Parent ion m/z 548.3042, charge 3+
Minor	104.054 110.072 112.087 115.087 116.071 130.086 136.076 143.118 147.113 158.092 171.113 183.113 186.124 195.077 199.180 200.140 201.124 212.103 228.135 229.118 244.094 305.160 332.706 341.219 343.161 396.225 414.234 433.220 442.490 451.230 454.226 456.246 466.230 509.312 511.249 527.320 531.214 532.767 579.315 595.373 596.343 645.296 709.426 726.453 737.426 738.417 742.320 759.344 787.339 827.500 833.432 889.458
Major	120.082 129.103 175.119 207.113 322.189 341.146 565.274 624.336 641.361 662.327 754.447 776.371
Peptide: LGKDLNLLNPNEFR 0.99
Elemental formula: C73H119N21O22
Theoretical neutral mass: 1641.8839 Da
Mass error: +4.2 ppm
Intensity explained: 76%
Bonds covered: 11 of 13
Precursor neutral mass: 1641.891 Da
Ion assignments: 662.327: y5; 776.371: y6; 322.189: y2; 120.082: F immonium; 175.119: y1; 754.447: b7; 641.361: b6; 565.274: y4; 624.336: b6-NH3; 341.146: internal PNE; 212.103: internal NP; 759.344: y6-NH3; 645.296: y5-NH3; 451.230: y3; 343.161: internal DLN; 186.124: internal GK; 228.135: internal LN; 158.092: y1-NH3; 414.234: b4; 726.453: a7; 527.320: b5; 396.225: b4-H2O; 305.160: y2-NH3; 200.140: internal LN-CO; 143.118: a2; 737.426: b7-NH3; 341.219: internal LNL; 201.124: internal DL-CO; 433.220: y3-H2O; 244.094: internal NE; 889.458: y7; 509.312: b5-H2O; 229.118: internal DL; 456.246: internal DLNL; 171.113: b2; 112.087: R-NH3 immonium

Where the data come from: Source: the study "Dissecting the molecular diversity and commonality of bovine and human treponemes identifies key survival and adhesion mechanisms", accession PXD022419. Digest: trypsin. The mass spectrometer used for acquisition was Q Exactive.